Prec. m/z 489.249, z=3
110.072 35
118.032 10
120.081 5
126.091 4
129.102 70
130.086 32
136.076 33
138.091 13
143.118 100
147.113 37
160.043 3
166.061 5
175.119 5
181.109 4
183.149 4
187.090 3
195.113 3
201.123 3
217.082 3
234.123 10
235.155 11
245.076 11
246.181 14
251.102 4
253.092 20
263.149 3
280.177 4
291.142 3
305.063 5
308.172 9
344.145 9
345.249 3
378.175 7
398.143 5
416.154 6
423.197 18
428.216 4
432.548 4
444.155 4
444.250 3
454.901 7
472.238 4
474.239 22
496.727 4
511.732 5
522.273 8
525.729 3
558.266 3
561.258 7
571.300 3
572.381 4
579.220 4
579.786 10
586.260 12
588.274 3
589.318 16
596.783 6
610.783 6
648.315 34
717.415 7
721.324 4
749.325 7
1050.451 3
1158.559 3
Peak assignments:
H immonium 110.07
y1-H2O 129.10
y1-NH3 130.09
Y immonium 136.08
a1 143.12
y1 147.11
internal DE-CO 217.08
internal DE 245.08
y2 246.18
internal HD 253.09
a2 280.18
b2 308.17
internal DEV 344.15
y3 345.25
internal HDY 416.15
b3 423.20
y10+++ 432.55
internal KDEV 472.24
b7++ 496.73
y8++ 522.27
a4 558.27
internal HDYY 579.22
y9++ 579.79
b4 586.26
y5 589.32
b9++ 610.78
y10++ 648.32
y6 717.42
b5 749.33
y9 1158.56
Top hit: (cam)-LHDYYKDEVVK, high
Modifications: carbamidomethylation on the N-terminus | Theoretical neutral mass: 1464.7249 Da | Share of listed intensity explained: 74% | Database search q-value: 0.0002 | Observed mass: 1464.725 Da

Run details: Recorded for this sample: method: data-dependent acquisition. Cleavage enzyme: trypsin. Spectra were acquired by HCD fragmentation.